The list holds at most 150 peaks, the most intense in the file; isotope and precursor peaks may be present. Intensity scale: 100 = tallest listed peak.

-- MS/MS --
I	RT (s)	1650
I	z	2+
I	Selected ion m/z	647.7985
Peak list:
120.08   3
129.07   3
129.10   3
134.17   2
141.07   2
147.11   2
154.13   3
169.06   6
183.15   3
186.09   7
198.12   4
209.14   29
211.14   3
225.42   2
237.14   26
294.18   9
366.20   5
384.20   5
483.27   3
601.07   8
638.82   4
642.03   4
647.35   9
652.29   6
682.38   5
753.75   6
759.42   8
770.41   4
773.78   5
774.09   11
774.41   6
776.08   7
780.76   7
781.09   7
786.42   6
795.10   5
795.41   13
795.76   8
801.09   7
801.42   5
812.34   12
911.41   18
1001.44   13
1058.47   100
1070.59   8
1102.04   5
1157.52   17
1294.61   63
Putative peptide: HVFVC(+57.02)GGEDFK - 0.99
Monoisotopic mass: 1293.5812 Da
Explained intensity: 51%
Backbone bonds with an ion: 7 of 10
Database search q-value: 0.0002
Species: Drosophila melanogaster
Observed mass: 1293.582 Da
Fragment ions:
| m/z | ion |
|---|---|
| 147.11 | y1+ |
| 294.18 | y2+ |
| 652.29 | y6+ |
| 812.34 | y7+ |
| 911.41 | y8+ |
| 1058.47 | y9+ |
| 1157.52 | y10+ |
| 237.14 | b2+ |
| 384.20 | b3+ |
| 483.27 | b4+ |
| 1001.44 | b9+ |
| 129.10 | y1-H2O+ |
| 366.20 | b3-H2O+ |
| 209.14 | a2+ |
| 120.08 | immonium F |

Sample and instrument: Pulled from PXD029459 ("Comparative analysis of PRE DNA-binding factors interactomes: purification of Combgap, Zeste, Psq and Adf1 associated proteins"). Species of origin: Drosophila melanogaster. Recorded for this sample: strain: S2 cells; material: nuclear extract; extract: immunoprecipitation eluate. The peptides come from proteins digested with trypsin. For these measurements the instrument was Orbitrap Fusion Lumos.